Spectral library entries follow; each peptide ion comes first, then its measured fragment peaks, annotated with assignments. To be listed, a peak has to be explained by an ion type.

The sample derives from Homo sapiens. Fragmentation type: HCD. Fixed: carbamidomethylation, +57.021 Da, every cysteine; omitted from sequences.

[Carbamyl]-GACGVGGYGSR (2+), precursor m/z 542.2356
596.279 [1000] y6
133.043 [556] imm. C(cam)
752.368 [506] y8
172.072 [287] b2
175.119 [208] y1
136.076 [189] imm. Y
695.346 [169] y7
539.257 [168] y5
218.059 [161] internal CG
389.123 [123] b4
101.035 [112] b1
319.172 [98] y3
317.128 [94] internal CGV
289.097 [94] internal ACG
332.102 [94] b3
302.146 [76] y3-NH3
912.398 [76] y9
158.092 [69] y1-NH3
232.075 [63] internal AC
144.077 [58] a2
579.253 [49] y6-NH3
482.235 [49] y4
448.191 [45] y9-NH3 2+
112.087 [39] imm. R-NH3
245.124 [33] y2-NH3
578.268 [31] y6-H2O
190.064 [28] internal CG-CO
465.209 [28] y4-NH3
262.151 [28] y2
204.080 [27] internal AC-CO
447.698 [26] y9-H2O 2+
735.347 [23] y8-NH3
How sure: confident

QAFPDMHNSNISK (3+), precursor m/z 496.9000
120.082 [1000] imm. F
182.094 [438] b2-H2O
541.244 [401] b5-H2O
662.351 [391] y6
129.103 [293] y1-H2O
329.162 [285] b3-H2O
234.146 [278] y2
213.088 [266] internal PD
110.072 [243] imm. H
571.770 [224] y10 2+
799.411 [214] y7
400.210 [206] y7 2+
147.114 [205] y1
465.729 [182] y8 2+
269.108 [182] internal MH
130.087 [170] y1-NH3
548.310 [133] y5
216.135 [131] y2-H2O
672.285 [122] b6-H2O
645.318 [86] y6-NH3
930.453 [85] y8
202.084 [81] internal NS
183.077 [75] b2-NH3
172.109 [73] a2
523.243 [69] y9 2+
252.110 [62] internal HN
481.187 [61] internal PDMH
1045.475 [58] y9
185.093 [57] internal PD-CO
316.126 [57] internal NSN
347.173 [56] b3
360.158 [56] internal FPD
505.711 [53] b9-H2O 2+
347.230 [52] y3
381.516 [52] y10 3+
200.104 [51] b2
405.172 [50] b7-H2O 2+
429.212 [49] internal NSNI
462.200 [47] b8-H2O 2+
461.274 [45] y4
595.230 [42] internal PDMHN
344.129 [41] internal PDM
298.118 [35] internal NSN-H2O
How sure: fairly confident

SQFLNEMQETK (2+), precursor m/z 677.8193
216.098 [1000] b2
1139.548 [894] y9
879.391 [624] y7
992.472 [474] y8
363.168 [366] b3
765.351 [242] y6
248.161 [146] y2
476.252 [98] b4
636.307 [97] y5
147.113 [76] y1
570.275 [73] y9 2+
505.259 [72] y4
199.072 [68] b2-NH3
377.205 [65] y3
How sure: confident

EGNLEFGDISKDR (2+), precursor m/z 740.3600
937.478 [1000] y8
790.409 [659] y7
175.120 [658] y1
618.361 [652] y5
283.105 [650] b3-H2O
1066.519 [416] y9
301.115 [368] b3
120.082 [292] imm. F
505.276 [268] y4
201.125 [245] internal IS
396.188 [191] b4-H2O
169.062 [184] b2-H2O
1048.516 [165] y9-H2O
525.237 [144] b5-H2O
731.363 [143] p-H2O 2+
183.114 [119] internal IS-H2O
1179.607 [118] y10
386.207 [111] a4
733.392 [109] y6
229.120 [109] internal DI
243.135 [63] internal LE
290.147 [58] y2
397.178 [57] b4-NH3
172.072 [55] internal GN
228.135 [50] internal NL
200.141 [49] internal NL-CO
418.241 [48] y3
215.141 [47] internal LE-CO
773.392 [47] y7-NH3
158.094 [46] y1-NH3
187.072 [44] b2
414.198 [44] b4
How sure: confident